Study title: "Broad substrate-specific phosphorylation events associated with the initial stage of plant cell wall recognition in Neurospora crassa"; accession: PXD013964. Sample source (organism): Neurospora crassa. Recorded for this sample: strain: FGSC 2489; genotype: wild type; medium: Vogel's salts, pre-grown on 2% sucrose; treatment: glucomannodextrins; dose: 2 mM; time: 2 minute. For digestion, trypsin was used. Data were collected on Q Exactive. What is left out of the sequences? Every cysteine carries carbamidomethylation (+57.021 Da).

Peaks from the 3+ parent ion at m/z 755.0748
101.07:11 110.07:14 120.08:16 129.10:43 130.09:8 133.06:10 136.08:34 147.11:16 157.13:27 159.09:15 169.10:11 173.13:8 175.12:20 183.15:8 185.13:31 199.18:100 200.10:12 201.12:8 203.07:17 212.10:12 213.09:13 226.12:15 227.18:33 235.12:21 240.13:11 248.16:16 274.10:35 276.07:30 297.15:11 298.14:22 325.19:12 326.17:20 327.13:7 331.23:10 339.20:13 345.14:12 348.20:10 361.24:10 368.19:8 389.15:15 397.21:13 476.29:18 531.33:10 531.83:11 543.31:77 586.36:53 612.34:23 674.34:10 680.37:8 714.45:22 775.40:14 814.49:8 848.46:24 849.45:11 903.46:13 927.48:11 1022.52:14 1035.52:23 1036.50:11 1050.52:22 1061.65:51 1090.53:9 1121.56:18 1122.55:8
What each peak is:
y1+ +K 147.11
y2+ +T 248.16
y3+ +I 361.24
y5+ +PQ 586.36
y6+ +K 714.45
y9+ +PHI 1061.65
y9++ 531.33
b2+ +LL 227.18
b14++ 775.40
y1-H2O+ 129.10
y1-NH3+ 130.09
a2+ 199.18
internal-SDA 274.10
internal-PQI 339.20
internal-QSE 345.14
internal-PHI 348.20
immonium Q 101.07
immonium H 110.07
immonium W 159.09
y9++ iso1 531.83
Sequence: LLSDAAQSETWPHIKPQITK - 0.90
Monoisotopic mass: 2262.2008 Da
Precursor mass error: +0.8 ppm
Intensity explained: 40%
Protein: Ketol-acid reductoisomerase, mitochondrial (ilv-2, P38674)
Location: 150-169
Species: Neurospora crassa
Neutral mass: 2262.203 Da
Specificity: one end was not made by the enzyme
Order taken from the database: S3-W11, P12-I14, P16-Q17